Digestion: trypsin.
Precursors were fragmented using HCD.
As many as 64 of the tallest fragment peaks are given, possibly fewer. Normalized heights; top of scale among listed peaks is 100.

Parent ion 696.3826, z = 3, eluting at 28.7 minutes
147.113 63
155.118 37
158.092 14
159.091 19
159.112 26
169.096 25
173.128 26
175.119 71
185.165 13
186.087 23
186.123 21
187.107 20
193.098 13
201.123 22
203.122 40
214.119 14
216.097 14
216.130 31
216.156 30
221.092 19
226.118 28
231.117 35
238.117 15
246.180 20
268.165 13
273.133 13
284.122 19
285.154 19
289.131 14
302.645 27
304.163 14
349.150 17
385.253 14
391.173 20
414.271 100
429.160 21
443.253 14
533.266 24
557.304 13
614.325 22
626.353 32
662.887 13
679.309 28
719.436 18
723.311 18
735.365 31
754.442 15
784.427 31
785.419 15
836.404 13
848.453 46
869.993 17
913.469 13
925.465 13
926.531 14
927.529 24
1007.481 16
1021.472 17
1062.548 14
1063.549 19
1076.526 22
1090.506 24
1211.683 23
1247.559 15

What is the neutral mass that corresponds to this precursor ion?
Using (m/z − 1.00728) × 3, the mass is 2086.126 Da.

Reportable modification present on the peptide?
None.

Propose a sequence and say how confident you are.
1) YGQDSVILTDIKKPDPAVK: 99%

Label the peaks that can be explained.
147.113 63 y1
155.118 37 n/a
158.092 14 n/a
159.091 19 n/a
159.112 26 y3²⁺
169.096 25 n/a
173.128 26 n/a
175.119 71 n/a
185.165 13 n/a
186.087 23 n/a
186.123 21 n/a
187.107 20 n/a
193.098 13 a2
201.123 22 n/a
203.122 40 n/a
214.119 14 n/a
216.097 14 n/a
216.130 31 n/a
216.156 30 n/a
221.092 19 b2
226.118 28 n/a
231.117 35 n/a
238.117 15 n/a
246.180 20 y2
268.165 13 int(PAV)
273.133 13 n/a
284.122 19 int(DPA)
285.154 19 n/a
289.131 14 n/a
302.645 27 n/a
304.163 14 n/a
349.150 17 b3
385.253 14 n/a
391.173 20 n/a
414.271 100 y4
429.160 21 n/a
443.253 14 n/a
533.266 24 n/a
557.304 13 n/a
614.325 22 n/a
626.353 32 y6
662.887 13 y12²⁺
679.309 28 n/a
719.436 18 y13²⁺
723.311 18 n/a
735.365 31 n/a
754.442 15 y7
784.427 31 n/a
785.419 15 n/a
836.404 13 n/a
848.453 46 n/a
869.993 17 y16²⁺
913.469 13 n/a
925.465 13 n/a
926.531 14 n/a
927.529 24 n/a
1007.481 16 n/a
1021.472 17 n/a
1062.548 14 n/a
1063.549 19 n/a
1076.526 22 n/a
1090.506 24 n/a
1211.683 23 y11
1247.559 15 n/a

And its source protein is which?
L-threonine 3-dehydrogenase, mitochondrial (EmuJ_000511900, A0A068Y017), residues 65 to 83.

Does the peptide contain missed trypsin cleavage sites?
1 skipped, after K12.

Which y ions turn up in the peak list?
y1, y2, y3, y4, y6, y7, y11, y12, y13 and y16.